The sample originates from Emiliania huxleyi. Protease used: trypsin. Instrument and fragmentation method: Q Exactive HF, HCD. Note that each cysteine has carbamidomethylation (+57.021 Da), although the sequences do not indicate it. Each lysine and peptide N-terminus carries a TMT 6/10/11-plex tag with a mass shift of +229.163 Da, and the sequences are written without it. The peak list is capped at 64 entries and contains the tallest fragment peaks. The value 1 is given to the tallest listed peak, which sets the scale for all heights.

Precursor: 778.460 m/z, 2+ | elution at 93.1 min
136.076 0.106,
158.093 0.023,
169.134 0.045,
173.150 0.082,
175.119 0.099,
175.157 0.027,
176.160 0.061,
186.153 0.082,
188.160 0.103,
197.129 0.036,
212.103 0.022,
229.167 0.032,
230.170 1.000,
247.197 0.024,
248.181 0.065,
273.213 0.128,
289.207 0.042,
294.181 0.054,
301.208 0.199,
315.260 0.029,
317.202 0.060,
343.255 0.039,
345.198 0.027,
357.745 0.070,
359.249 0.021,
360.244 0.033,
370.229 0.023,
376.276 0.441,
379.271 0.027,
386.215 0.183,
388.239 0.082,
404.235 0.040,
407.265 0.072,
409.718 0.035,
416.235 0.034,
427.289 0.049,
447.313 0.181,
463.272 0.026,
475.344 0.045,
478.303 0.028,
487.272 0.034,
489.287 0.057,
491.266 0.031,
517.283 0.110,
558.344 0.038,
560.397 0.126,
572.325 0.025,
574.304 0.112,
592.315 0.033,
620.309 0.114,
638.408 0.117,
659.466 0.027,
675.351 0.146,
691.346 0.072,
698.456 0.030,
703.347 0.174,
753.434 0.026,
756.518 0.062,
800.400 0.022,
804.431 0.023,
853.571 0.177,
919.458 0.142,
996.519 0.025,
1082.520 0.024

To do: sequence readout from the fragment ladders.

With m/z 778.460 and charge 2+, the precursor has a neutral mass of 1554.905 Da.

y ladder from the C-terminus, baseline water + proton = 19.018:
y1 376.276: +357.258 = K(+229.16)
y2 447.313: +71.037 = A
y3 560.397: +113.084 = L/I
y4 659.466: +99.069 = V
y5 756.518: +97.052 = P
y6 853.571: +97.053 = P
From: last y ion; to: whole peptide (MH+); difference: 702.34 = a gap (residues unknown)

The b series is read from the N-terminus and starts from a proton (1.007):
b1 301.208: +300.201 = A with the terminal +229.16
b2 388.239: +87.031 = S
b3 517.283: +129.044 = E
b4 574.304: +57.021 = G
b5 703.347: +129.043 = E
b6 800.400: +97.053 = P
b8 996.519: +196.119 = a gap (could be P + V, in either order)
Spacing between the final b ion and MH+ minus water: 541.38 = a gap (residues unknown)

Peptide: ASEGEPPVLAK | calculated mass: 1554.902 Da. Telling L from I takes more than these masses.

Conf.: very strong, 99%
Peaks accounted for: 376.276 = y1, 447.313 = y2, 560.397 = y3, 659.466 = y4, 756.518 = y5, 853.571 = y6, 427.289 = y6^2, 301.208 = b1, 388.239 = b2, 517.283 = b3, 574.304 = b4, 703.347 = b5, 800.400 = b6, 996.519 = b8, 359.249 = y1-17, 370.229 = b2-18, 273.213 = a1, 360.244 = a2, 489.287 = a3, 675.351 = a5, 294.181 = internal PPV, 407.265 = internal PPVL, 478.303 = internal PPVLA, 230.170 = tag ion